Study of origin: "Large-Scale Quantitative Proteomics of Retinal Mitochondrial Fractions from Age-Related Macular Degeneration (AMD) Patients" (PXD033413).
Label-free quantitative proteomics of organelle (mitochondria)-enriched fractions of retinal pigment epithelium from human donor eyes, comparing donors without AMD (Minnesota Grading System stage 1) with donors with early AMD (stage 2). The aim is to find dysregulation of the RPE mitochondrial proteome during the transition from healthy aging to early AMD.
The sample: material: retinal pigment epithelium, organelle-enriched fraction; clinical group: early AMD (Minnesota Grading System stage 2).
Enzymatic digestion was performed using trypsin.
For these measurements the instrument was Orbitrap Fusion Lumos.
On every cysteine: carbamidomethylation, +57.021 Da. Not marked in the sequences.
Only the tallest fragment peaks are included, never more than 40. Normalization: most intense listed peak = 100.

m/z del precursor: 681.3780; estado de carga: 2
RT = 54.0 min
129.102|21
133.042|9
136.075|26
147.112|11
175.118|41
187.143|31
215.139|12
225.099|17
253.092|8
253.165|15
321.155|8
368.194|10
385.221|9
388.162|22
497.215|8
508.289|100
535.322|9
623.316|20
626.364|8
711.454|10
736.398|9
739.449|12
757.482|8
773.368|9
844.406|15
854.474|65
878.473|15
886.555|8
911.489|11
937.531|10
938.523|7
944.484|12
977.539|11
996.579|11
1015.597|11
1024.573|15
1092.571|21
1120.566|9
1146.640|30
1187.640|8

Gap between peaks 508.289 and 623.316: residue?
Gap 115.027: asparagine (N) with deamidation, residue mass 115.027.

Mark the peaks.
Y immonium at 136.075; y1 at 175.118; b2-NH3 at 253.165; y2-NH3 at 321.155; b3-NH3 at 368.194; b3 at 385.221; y4 at 508.289; y5 at 623.316; b6 at 626.364; a7 at 711.454; y6 at 736.398; b7 at 739.449; b8 at 854.474; y8 at 878.473; b9 at 911.489; y9 at 977.539; a10 at 996.579; b10 at 1024.573; y10 at 1092.571; b11 at 1187.640

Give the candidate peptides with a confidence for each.
#1 LRDVAALN(deam)GLYR: 99%

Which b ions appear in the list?
b3, b6, b7, b8, b9, b10 and b11.

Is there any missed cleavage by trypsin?
Missed sites: 1, after R2.